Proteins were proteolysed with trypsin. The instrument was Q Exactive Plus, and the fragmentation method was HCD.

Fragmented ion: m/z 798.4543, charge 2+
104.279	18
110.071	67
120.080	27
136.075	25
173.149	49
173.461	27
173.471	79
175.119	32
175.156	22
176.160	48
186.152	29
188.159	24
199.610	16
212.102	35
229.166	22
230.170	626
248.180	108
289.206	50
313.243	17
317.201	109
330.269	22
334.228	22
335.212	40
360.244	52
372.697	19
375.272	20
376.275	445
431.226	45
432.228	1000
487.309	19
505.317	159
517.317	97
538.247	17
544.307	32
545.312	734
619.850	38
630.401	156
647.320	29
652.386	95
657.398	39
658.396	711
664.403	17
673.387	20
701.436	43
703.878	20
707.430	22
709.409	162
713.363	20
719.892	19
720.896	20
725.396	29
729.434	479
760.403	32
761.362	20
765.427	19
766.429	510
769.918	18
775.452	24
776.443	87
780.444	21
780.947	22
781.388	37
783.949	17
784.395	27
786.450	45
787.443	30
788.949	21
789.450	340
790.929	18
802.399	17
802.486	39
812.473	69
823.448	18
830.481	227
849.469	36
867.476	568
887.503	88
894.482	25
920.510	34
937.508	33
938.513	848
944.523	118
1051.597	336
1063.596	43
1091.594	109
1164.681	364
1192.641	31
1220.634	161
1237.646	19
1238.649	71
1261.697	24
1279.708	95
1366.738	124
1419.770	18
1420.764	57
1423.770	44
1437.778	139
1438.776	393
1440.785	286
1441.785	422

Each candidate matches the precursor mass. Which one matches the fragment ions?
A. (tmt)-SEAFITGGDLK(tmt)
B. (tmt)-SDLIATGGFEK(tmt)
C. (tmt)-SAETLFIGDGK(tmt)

B, i.e. (tmt)-SDLIATGGFEK(tmt). Matched ions (b and y): 4 for A, 20 for B and 4 for C.

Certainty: 0.99
Fragment matches:
120.080	imm(F)
230.170	cleaved tag
289.206	a1+
317.201	b1+
376.275	y1+
432.228	b2+
487.309	y2-H2O+
505.317	y2+
517.317	a3+
545.312	b3+
630.401	a4+
652.386	y3+
658.396	b4+
701.436	a5+
709.409	y4+
729.434	b5+
766.429	y5+
789.450	parent-H2O++
802.486	a6+
812.473	b6-H2O+
830.481	b6+
849.469	y6-H2O+
867.476	y6+
887.503	b7+
920.510	y7-H2O+
938.513	y7+
944.523	b8+
1051.597	y8+
1063.596	a9+
1091.594	b9+
1164.681	y9+
1192.641	a10+
1220.634	b10+
1261.697	y10-H2O+
1279.708	y10+